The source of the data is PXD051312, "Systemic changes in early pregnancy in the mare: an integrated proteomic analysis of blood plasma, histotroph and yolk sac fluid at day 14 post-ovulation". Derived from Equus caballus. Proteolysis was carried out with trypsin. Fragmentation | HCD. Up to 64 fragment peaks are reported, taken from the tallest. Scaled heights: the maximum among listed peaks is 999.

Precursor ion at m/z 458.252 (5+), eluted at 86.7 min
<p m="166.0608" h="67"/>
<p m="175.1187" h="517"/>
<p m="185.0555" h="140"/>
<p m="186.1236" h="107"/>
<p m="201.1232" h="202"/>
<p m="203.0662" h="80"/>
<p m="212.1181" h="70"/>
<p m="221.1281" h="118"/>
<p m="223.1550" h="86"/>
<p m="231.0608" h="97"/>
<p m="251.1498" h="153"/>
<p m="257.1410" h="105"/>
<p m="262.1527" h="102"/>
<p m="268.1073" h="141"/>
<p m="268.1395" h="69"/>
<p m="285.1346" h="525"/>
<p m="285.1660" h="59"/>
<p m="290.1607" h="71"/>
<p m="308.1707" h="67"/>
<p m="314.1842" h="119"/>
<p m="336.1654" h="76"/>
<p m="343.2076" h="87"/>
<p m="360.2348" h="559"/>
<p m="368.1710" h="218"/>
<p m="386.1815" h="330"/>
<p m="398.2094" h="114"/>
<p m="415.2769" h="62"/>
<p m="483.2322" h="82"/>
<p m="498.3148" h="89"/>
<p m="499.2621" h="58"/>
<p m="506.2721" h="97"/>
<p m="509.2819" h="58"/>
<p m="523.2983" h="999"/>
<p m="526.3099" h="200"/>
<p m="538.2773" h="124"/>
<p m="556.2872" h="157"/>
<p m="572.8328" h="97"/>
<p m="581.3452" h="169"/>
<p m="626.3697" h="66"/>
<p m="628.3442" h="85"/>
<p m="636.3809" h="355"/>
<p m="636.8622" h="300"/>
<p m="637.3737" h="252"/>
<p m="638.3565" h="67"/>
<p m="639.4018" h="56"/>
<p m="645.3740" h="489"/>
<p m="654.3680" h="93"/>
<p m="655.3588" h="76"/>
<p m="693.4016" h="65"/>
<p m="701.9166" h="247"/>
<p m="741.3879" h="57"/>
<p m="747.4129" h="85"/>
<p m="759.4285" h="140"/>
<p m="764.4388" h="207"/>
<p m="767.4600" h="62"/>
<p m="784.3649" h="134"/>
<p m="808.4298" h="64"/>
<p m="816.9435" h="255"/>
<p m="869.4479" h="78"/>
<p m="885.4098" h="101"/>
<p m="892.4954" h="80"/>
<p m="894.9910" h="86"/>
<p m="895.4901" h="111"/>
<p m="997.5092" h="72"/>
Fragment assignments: y4 (523.2983), y3 (360.2348), internal FH (285.1346), y1 (175.1187), y10++ (645.3740), y5 (636.3809), b3 (386.1815), y10-NH3++ (636.8622), y13++ (816.9435), y11++ (701.9166), b3-H2O (368.1710), y6 (764.4388), internal QRIQ (526.3099), y9++ (581.3452), b5 (556.2872), internal HL (251.1498), y12++ (759.4285), b5-H2O (538.2773), a2 (221.1281), y15++ isotope (895.4901), internal GK (186.1236), internal FH-CO (257.1410), y4++ (262.1527), b8 (885.4098), internal DD (231.0608), y9-NH3++ (572.8328), y4-NH3 (506.2721), y3-NH3 (343.2076), internal HL-CO (223.1550), y15++ (894.9910), y6-NH3 (747.4129), internal DD-CO (203.0662), y7 (892.4954), b6 (655.3588), internal HLG (308.1707), y11-NH3++ (693.4016), y13-NH3++ (808.4298), internal QR (285.1660), b4 (499.2621)
ID: TFHLGVDDIQRIQQLYGKR, 0.99
Mods: none
Matched intensity: 77%
Backbone bonds with an ion: 14 of 18
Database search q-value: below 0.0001
Taxon: Equus caballus
Observed mass: 2286.224 Da
Order not shown by the fragments: T1-H3, R11-I12, G17-K18